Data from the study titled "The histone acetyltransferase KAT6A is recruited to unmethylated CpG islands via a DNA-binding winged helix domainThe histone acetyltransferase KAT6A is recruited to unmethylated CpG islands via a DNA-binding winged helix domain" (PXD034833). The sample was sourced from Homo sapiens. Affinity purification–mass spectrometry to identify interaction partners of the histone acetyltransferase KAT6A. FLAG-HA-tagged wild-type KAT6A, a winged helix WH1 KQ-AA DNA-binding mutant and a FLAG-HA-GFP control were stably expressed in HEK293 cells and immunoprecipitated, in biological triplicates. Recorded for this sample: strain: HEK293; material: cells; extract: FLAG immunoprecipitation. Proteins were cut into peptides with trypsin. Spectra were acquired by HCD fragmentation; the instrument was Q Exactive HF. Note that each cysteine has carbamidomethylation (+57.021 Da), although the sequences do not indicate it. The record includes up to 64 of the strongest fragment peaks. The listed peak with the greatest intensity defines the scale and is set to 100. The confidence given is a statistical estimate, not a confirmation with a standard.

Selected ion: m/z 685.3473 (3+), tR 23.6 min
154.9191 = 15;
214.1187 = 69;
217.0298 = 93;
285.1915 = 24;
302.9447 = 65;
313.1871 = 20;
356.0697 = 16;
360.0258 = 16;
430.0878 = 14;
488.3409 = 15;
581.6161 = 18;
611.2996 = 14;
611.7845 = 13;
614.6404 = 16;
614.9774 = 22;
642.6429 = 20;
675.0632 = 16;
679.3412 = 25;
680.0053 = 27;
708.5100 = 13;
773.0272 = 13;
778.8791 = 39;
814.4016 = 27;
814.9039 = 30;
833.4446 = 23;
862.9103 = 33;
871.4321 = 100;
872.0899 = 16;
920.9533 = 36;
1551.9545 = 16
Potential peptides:
#1 GGVVNAAKEEHETDEKRGK - 90%
PTMs: none
Intensity explained: 51%
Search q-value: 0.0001
Protein: U2 snRNP-associated SURP motif-containing protein (U2SURP, O15042)
Order not shown by the fragments: G1-V3, A7-E12, T13-K19
Fragment ions: b3 214.1187; a4 285.1915; b4 313.1871; b12(2+) 611.2996; precursor-H2O(3+) 679.3412; y13(2+) 778.8791; y14(2+) 814.4016; y14(2+) isotope 814.9039; y7 833.4446; y15-NH3(2+) 862.9103; y15(2+) 871.4321; y16(2+) 920.9533